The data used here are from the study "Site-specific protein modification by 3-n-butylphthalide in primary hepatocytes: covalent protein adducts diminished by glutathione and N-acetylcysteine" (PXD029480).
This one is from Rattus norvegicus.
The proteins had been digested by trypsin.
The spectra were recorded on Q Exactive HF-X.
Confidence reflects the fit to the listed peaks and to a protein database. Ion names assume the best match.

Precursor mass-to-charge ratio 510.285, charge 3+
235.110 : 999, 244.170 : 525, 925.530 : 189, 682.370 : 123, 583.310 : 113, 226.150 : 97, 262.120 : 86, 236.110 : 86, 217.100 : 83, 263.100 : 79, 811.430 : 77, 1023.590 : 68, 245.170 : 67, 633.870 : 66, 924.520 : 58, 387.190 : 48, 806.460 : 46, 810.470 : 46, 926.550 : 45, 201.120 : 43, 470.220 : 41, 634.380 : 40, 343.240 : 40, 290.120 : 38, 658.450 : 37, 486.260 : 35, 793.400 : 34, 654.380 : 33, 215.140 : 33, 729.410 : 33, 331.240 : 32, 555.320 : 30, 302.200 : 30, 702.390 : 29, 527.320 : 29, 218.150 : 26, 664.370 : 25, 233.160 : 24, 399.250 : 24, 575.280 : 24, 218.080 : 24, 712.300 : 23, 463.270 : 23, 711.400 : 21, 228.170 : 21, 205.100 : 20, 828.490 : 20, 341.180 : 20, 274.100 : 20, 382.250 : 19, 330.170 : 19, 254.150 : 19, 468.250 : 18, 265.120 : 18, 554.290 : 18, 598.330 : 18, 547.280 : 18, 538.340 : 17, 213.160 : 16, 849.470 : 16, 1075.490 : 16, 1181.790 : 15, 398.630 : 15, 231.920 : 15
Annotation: y2 +PK (244.170); y3 +V (343.240); y7 (729.410); y8 +V (828.490); y9 +P (925.530); y9 2+ (463.270); y10 2+ +K (527.320); y13 2+ +GGV (633.870); b2 +DF (263.100); y6-H2O (654.380); y7-H2O (711.400); y8-H2O (810.470); a2 (235.110); internal-LV (213.160); internal-VK (228.170); internal-PVG (254.150); internal-FGG (262.120); internal-GSE (274.100); internal-PVGS (341.180); internal-PVGSE (470.220); internal-PVGSEL (583.310)
Interpretation: DFGGVKPVGSELVPK 99%
From protein: Electrogenic aspartate/glutamate antiporter SLC25A13, mitochondrial (Slc25a13, F1LZW6); Location: 611-625; Precursor neutral mass: 1527.833 Da; Termini: one end was not made by the enzyme